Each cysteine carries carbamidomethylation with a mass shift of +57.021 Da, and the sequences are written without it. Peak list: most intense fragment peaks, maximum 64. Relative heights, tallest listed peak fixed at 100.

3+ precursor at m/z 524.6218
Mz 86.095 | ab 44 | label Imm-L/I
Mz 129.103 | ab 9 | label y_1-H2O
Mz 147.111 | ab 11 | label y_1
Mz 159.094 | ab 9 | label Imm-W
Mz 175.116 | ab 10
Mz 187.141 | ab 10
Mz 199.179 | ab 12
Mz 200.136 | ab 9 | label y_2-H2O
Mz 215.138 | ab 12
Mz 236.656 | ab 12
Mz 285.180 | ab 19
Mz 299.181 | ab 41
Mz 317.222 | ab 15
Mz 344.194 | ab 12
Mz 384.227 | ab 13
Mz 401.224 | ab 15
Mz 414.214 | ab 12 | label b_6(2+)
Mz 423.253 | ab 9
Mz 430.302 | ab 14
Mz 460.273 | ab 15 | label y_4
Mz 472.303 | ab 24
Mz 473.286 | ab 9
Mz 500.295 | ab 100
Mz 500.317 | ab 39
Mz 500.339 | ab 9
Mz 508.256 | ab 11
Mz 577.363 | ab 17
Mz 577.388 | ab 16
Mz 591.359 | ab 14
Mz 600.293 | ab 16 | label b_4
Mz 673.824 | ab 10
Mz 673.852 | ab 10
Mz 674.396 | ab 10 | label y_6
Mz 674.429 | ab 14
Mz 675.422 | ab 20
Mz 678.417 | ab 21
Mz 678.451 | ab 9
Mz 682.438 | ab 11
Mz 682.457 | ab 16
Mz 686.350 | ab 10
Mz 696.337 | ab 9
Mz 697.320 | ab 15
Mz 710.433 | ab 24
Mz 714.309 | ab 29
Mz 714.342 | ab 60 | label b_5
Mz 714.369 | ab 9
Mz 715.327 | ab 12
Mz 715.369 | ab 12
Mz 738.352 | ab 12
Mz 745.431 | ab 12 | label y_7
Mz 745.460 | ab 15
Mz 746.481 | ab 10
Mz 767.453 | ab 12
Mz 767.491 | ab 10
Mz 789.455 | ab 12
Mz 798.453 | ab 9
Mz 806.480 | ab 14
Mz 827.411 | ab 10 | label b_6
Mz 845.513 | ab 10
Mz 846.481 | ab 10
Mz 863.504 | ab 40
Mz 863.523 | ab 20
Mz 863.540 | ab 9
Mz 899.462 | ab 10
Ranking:
* QRWENIATILEAK: probable, 85%
Explained intensity: 20% | Protein's organism: Homo sapiens | Stretches of unproven order: Q1-E4, T8-I9, L10-A12

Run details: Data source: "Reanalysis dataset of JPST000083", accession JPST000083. organism=Homo sapiens. Experimental condition: strain: 414C2 induced pluripotent stem cell line; material: cells. Proteolysis was carried out with trypsin. What were the spectra measured on? TripleTOF 5600.